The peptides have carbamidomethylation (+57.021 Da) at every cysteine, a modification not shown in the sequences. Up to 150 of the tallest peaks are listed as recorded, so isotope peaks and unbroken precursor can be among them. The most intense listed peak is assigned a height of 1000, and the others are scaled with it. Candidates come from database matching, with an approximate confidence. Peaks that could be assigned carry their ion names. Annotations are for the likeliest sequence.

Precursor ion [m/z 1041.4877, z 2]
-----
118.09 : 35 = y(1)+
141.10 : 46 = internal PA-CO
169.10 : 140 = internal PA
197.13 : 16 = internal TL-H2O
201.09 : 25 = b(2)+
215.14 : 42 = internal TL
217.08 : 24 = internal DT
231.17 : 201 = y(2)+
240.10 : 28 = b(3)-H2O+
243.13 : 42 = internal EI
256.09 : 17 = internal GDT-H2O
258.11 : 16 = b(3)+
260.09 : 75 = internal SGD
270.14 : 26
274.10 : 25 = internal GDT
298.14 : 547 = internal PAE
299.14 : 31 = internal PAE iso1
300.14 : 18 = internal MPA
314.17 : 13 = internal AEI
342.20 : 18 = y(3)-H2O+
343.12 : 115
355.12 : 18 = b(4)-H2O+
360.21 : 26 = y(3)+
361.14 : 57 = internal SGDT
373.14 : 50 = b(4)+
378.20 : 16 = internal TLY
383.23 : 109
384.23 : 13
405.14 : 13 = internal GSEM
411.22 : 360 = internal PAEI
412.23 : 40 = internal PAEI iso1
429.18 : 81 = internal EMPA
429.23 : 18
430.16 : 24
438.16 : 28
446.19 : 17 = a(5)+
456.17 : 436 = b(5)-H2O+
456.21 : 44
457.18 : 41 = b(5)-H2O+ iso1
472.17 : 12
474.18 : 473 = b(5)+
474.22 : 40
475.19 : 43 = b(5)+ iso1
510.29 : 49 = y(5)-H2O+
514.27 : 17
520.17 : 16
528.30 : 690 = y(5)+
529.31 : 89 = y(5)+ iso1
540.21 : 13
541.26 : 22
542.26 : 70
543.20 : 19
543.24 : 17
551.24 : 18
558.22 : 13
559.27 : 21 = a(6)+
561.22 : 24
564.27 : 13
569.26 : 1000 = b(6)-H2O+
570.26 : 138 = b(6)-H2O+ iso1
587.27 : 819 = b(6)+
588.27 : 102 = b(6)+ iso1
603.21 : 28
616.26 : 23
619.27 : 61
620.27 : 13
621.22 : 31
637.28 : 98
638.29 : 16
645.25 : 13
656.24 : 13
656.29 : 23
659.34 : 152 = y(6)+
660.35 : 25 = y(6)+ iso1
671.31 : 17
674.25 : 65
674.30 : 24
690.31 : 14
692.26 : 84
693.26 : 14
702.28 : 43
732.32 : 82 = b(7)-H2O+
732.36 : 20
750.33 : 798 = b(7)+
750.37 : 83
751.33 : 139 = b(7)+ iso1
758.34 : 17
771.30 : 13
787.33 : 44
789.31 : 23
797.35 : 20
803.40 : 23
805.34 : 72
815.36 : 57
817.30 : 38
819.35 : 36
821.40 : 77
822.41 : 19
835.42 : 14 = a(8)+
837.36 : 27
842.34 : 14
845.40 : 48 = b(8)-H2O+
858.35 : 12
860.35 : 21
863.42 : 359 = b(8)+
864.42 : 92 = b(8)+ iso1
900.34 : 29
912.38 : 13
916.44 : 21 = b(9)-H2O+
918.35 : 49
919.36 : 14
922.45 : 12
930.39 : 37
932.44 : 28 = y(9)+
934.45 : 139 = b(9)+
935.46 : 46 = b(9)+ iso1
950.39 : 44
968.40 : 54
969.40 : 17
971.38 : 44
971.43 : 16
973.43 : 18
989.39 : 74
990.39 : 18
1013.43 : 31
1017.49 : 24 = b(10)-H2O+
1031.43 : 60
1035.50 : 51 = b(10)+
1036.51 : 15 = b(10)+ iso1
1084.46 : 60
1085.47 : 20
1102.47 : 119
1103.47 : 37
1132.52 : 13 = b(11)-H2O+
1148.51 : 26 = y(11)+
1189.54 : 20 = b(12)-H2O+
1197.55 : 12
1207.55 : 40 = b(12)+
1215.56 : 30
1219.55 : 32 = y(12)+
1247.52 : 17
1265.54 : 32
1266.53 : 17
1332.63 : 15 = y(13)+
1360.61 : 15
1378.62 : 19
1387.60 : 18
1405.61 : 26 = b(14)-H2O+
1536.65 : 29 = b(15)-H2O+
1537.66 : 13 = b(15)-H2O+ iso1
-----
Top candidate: (+42.01)-ASGDTLYIATDGSEMPAEIV (prob. 99%)
Modified residues: acetylation on the N-terminus
Formula: C89H140N20O35S
Mass error: +4.7 ppm
Bond coverage: 16 of 19
Protein: Transcriptional repressor protein YY1 (YY1, P25490)
Protein's organism: Homo sapiens
Neutral mass: 2080.961 Da

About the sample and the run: The sample under study is from Homo sapiens. The sample: strain: U2OS; material: cells; extract: SUMO-modified peptides enriched; method: Q Exactive HF, fractionated; fraction: fraction 2. Fragmentation: HCD.